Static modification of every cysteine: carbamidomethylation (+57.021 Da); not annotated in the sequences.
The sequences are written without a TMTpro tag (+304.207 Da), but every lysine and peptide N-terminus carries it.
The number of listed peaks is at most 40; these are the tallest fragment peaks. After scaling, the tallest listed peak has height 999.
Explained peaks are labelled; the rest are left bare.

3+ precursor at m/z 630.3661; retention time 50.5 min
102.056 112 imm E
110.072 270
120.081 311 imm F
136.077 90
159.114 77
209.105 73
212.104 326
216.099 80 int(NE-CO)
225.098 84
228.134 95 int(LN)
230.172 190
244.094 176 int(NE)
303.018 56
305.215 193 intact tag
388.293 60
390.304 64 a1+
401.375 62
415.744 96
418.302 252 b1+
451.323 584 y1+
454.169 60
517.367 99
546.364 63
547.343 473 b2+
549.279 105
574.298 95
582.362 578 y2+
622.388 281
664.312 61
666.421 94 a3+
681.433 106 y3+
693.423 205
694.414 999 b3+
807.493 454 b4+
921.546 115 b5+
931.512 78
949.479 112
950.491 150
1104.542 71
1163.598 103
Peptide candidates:
#1 IEFLNEASVMK (0.99)
Modifications: only the fixed ones | Molecular formula: C73[13C]14H143N15[15N]4O24S | Matched intensity: 62% | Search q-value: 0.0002 | Stretches of unproven order: E6-S8

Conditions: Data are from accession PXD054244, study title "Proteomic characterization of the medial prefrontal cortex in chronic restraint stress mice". The origin of the sample is Mus musculus. Sample details: material: medial prefrontal cortex. The peptides result from digestion with trypsin. Data were collected on Orbitrap Fusion Lumos.